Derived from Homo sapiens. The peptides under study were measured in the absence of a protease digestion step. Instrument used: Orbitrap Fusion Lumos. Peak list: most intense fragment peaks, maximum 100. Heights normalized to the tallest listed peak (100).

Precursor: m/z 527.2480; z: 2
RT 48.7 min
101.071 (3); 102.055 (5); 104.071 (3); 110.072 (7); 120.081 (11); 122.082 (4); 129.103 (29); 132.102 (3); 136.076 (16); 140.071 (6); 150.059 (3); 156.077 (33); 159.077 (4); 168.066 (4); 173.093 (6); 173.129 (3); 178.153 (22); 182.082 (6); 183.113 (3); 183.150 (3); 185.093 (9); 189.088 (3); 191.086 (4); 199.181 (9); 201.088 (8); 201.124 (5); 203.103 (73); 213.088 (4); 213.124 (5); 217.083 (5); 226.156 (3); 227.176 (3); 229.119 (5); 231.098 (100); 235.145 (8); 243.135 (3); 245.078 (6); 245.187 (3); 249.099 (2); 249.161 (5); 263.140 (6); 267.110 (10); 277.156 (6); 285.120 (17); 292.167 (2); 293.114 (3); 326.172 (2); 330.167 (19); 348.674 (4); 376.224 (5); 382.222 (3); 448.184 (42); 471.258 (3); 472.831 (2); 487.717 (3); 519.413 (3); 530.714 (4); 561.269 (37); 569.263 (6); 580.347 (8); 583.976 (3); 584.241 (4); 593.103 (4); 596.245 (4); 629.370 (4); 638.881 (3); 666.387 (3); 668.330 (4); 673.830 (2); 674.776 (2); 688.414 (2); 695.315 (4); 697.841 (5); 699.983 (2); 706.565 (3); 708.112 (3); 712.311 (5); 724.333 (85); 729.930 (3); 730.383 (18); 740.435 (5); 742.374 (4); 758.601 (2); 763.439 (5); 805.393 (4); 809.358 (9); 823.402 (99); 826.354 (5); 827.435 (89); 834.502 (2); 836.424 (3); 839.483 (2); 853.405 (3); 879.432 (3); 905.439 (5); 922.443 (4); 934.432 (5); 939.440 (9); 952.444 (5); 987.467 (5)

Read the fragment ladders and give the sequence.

The neutral mass calculated from the precursor m/z 527.2480 and charge 2+ is 1052.481 Da.

Series: y; read from: C-terminus; start: water plus a proton (19.018):
y1 156.077: +137.059 = H
y2 285.120: +129.043 = E
y3 448.184: +163.064 = Y
y4 561.269: +113.085 = L/I
y5 724.333: +163.064 = Y
y6 823.402: +99.069 = V
y7 952.444: +129.042 = E
The gap from the last y ion to the whole peptide (MH+) is 101.04, which corresponds to T

For the b series, read from the N-terminus and start from a proton (1.007):
b2 231.098: +230.091 = a gap that fits E + T, or M + V (order open)
b3 330.167: +99.069 = V

TEVYIYEH is the matched peptide, and its calculated mass is 1052.481 Da. Telling L from I takes more than these masses.

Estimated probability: 99%
Ion assignments:
102.055	Imm-E
110.072	Imm-H
136.076	Imm-Y
156.077	y1+
201.124	int EV-CO
203.103	a2+
213.088	b2-H2O+
229.119	int EV
231.098	b2+
235.145	int VY-CO
249.161	int YI-CO
263.140	int VY
267.110	y2-H2O+
277.156	int YI
285.120	y2+
293.114	int YE
330.167	b3+
376.224	int VYI
448.184	y3+
561.269	y4+
569.263	int YIYE
724.333	y5+
805.393	y6-H2O+
823.402	y6+
934.432	y7-H2O+
952.444	y7+